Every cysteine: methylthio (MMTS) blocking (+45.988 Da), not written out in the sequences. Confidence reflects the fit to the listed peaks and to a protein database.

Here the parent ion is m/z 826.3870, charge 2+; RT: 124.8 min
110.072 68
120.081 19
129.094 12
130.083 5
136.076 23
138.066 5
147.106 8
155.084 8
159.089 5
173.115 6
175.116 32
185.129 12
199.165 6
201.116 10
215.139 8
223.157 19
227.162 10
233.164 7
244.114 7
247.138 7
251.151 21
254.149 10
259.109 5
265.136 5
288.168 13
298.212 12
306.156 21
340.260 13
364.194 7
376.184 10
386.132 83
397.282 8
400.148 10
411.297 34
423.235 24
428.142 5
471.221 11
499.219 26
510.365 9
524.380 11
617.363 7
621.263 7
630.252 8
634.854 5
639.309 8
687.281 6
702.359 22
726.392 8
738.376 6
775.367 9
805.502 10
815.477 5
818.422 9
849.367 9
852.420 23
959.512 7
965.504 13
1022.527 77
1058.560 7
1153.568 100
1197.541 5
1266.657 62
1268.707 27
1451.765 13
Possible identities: {"VCHLMGINVTDFTR": "fairly high, 90%"}
PTMs: only the fixed ones | Formula: C70H114N20O20S3 | Mass error: -5.2 ppm | From protein: Myosin-11 (MYH11, P10587)
Interpreted peaks: 1153.568 y(10) | 386.132 b(3) | 1022.527 y(9) | 110.072 imm H | 1266.657 y(11) | 499.219 b(4) | 423.235 y(3) | 852.420 y(7) | 702.359 y(12)²⁺ | 251.151 internal HL | 120.081 imm F | 223.157 internal HL-CO | 965.504 y(8) | 471.221 a(4) | 400.148 internal CHL | 639.309 y(5) | 630.252 b(5) | 738.376 y(6) | 687.281 b(6)

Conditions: Species sampled: Gallus gallus. Recorded for this sample: strain: specific-pathogen-free White Leghorn; material: spleen; time: 4 days post-infection. The digesting enzyme was trypsin. MS used: Q Exactive.